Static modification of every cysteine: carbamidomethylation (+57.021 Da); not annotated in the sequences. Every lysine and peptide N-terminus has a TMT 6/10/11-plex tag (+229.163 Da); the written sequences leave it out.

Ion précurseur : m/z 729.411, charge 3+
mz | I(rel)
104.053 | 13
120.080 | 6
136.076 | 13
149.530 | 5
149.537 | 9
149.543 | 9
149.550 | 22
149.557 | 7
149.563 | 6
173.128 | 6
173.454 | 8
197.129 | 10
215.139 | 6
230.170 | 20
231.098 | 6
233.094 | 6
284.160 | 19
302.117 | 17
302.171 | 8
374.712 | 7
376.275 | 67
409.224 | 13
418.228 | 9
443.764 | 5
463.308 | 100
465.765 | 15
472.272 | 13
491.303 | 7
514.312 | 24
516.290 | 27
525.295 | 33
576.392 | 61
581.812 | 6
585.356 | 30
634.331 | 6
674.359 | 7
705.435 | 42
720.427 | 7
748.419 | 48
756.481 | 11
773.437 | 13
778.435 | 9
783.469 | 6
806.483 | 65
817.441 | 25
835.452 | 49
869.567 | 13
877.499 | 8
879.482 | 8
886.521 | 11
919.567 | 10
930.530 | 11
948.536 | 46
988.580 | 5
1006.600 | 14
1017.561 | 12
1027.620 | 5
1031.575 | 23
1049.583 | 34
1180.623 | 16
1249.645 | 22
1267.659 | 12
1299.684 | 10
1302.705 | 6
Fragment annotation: 463.308: y2 | 376.275: y1 | 806.483: y5 | 576.392: y3 | 835.452: b5 | 748.419: b4 | 948.536: b6 | 705.435: y4 | 1049.583: b7 | 585.356: b3 | 817.441: b5-H2O | 1031.575: b7-H2O | 1249.645: b9-H2O | 230.170: intact tag | 284.160: int(SIT-H2O) | 1180.623: b8 | 1006.600: y7 | 104.053: immonium M | 136.076: immonium Y | 472.272: b2 | 1267.659: b9 | 930.530: b6-H2O | 197.129: int(IT-H2O) | 919.567: y6 | 302.171: int(SIT) | 720.427: a4 | 215.139: int(IT) | 233.094: int(TM) | 231.098: int(TE) | 988.580: y7-H2O
Candidate sequences:
#1 NQLYSITMSLTEISK (very strong, 99%)
Modifications: only the fixed ones | Elemental formula: C91[13C]8H166N20[15N]2O30S | Monoisotopic mass: 2185.2070 Da | Share of listed intensity explained: 69% | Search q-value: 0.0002 | Protein match: Cilia- and flagella-associated protein 57 (CFAP57, Q96MR6) | Protein positions: 360-374 | Protein's organism: Homo sapiens | Measured neutral mass: 2185.211 Da | Residues the ladder does not order: N1-Q2

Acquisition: Sampled organism(s): Homo sapiens. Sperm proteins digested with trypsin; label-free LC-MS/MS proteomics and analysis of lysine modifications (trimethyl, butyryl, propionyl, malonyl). Sample conditions: material: sperm from semen; clinical group: normal. Digest: trypsin. Precursors were fragmented using HCD; instrument: Orbitrap Fusion.